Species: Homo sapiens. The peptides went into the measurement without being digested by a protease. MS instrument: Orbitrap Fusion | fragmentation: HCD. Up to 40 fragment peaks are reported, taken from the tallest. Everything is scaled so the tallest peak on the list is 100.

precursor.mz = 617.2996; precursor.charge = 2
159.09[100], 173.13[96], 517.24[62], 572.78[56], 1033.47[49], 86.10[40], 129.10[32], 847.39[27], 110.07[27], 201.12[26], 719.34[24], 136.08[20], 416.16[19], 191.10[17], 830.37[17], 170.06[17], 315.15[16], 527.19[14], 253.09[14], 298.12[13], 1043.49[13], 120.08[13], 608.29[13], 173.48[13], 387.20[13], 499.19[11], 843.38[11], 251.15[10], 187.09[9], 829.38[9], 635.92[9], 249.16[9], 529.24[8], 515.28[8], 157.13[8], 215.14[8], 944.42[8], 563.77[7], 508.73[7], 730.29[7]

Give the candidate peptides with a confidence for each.
* SLWQYDHLTA: 99%

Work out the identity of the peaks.
86.10 imm L/I | 110.07 imm H | 136.08 imm Y | 159.09 imm W | 173.13 a2 | 191.10 y2 | 201.12 b2 | 215.14 internal LT | 251.15 internal HL | 253.09 internal DH | 315.15 internal WQ | 387.20 b3 | 416.16 internal YDH | 508.73 y8-NH3^2+ | 517.24 y8^2+ | 529.24 internal YDHL | 563.77 b9-H2O^2+ | 572.78 b9^2+ | 608.29 prec-H2O^2+ | 719.34 y6 | 829.38 y7-H2O | 830.37 y7-NH3 | 847.39 y7 | 1033.47 y8 | 1043.49 b8

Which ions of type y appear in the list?
y2, y6, y7 and y8.

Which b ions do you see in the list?
b2, b3, b8 and b9.

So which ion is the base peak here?
m/z 159.09, ion imm W, the immonium ion of tryptophan.

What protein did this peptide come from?
Maternal embryonic leucine zipper kinase (MELK, Q14680), residues 306 to 315.